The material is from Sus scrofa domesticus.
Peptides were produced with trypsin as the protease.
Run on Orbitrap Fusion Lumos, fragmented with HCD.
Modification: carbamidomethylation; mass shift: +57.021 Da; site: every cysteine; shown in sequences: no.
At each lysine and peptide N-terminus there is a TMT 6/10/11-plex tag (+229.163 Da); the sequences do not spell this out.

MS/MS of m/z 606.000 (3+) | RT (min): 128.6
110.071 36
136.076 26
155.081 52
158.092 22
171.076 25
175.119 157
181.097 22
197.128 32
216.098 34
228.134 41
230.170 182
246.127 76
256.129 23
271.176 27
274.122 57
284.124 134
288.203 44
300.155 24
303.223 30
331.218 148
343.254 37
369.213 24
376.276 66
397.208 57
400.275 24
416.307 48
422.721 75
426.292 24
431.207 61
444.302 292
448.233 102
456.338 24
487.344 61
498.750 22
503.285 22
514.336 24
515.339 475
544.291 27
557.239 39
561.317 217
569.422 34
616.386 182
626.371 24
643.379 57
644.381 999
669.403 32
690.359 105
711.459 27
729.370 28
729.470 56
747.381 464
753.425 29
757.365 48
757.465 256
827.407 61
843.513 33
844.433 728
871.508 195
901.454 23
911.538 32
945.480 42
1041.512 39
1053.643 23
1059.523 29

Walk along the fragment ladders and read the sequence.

Precursor at m/z 606.000 and 3+, hence neutral mass 1814.978 Da.

From the C-terminus, the y series, with water plus one proton (19.018) as its origin:
y1 175.119: +156.101 = R
y2 288.203: +113.084 = L/I
y3 448.233: +160.030 = C(+57.02)
y4 561.317: +113.084 = L/I
y5 690.359: +129.042 = E
y6 747.381: +57.022 = G
y7 844.433: +97.052 = P
y8 945.480: +101.047 = T
y9 1059.523: +114.043 = N
The gap from the last y ion to the whole peptide (MH+) is 756.46, which corresponds to an unresolved gap

b series from the N-terminal end, starting value H+ (1.007):
b1 331.218: +330.211 = T with the terminal +229.16
b2 444.302: +113.084 = L/I
b3 515.339: +71.037 = A
b4 644.381: +129.042 = E
b5 757.465: +113.084 = L/I
b6 871.508: +114.043 = N

Sequence matched: TLAELNTPGELCIR (theoretical mass 1814.976 Da). These steps cannot tell L from I.

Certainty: 0.99
Marked peaks:
b(4) 644.381
y(7) 844.433
b(3) 515.339
y(6) 747.381
b(2) 444.302
b(5) 757.465
y(4) 561.317
b(6) 871.508
whole tag 230.170
a(4) 616.386
y(1) 175.119
b(1) 331.218
int(PGE) 284.124
y(5) 690.359
y(3) 448.233
int(LC-CO) 246.127
y(7)(2+) 422.721
y(7)-NH3 827.407
y(3)-NH3 431.207
a(3) 487.344
int(LC) 274.122
int(PGEL) 397.208
a(5) 729.470
int(PG) 155.081
a(2) 416.307
y(2) 288.203
y(8) 945.480
int(LN) 228.134
int(PGELC) 557.239
y(9)-H2O 1041.512
int(NT) 216.098
a(6) 843.513
a(1) 303.223
y(9) 1059.523
y(6)-H2O 729.370
y(2)-NH3 271.176
y(4)-NH3 544.291
b(4)-H2O 626.371
int(GEL) 300.155
b(2)-H2O 426.292
int(TPG) 256.129
y(1)-NH3 158.092